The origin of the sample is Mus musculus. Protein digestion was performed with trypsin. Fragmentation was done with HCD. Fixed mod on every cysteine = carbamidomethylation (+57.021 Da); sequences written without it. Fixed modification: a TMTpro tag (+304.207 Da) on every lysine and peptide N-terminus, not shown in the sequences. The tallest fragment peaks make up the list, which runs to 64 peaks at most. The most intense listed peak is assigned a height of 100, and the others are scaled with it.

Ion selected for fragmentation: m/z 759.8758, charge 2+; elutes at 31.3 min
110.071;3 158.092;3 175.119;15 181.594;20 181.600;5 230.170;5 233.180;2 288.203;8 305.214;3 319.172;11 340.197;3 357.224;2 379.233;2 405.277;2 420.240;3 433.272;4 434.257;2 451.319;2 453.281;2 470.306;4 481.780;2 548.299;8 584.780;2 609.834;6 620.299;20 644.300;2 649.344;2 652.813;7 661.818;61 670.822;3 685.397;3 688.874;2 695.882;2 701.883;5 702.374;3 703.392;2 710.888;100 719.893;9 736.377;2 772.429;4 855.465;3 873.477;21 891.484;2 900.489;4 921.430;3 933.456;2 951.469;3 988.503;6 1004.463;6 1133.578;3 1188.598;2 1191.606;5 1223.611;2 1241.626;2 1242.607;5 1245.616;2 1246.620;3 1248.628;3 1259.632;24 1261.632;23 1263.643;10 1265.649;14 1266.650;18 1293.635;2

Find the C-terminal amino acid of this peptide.
Arginine [R].

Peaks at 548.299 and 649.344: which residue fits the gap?
The distance between the peaks is 101.045, which fits the residue mass of threonine (T), 101.048.

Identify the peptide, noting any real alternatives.
QDTSSQLS(ph)LR - near certain, 99%

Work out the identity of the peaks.
710.888 p-98^2 | 873.477 y8-98 | 175.119 y1 | 548.299 b2 | 288.203 y2 | 988.503 y9-98 | 433.272 b1 | 772.429 y7-98 | 470.306 y4-98 | 951.469 b6 | 305.214 tag ion | 158.092 y1-17 | 1133.578 b8-98 | 685.397 y6-98 | 405.277 a1 | 933.456 b6-18 | 736.377 b4 | 649.344 b3 | 357.224 y3-98

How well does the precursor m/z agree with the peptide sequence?
Computed m/z 759.8778, giving -2.7 ppm error.

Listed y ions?
y1 and y2.

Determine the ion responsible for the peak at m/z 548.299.
You are looking at b2 at m/z 548.299, which corresponds to the first 2 residues (QD), charge 1+.

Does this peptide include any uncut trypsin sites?
No site was missed.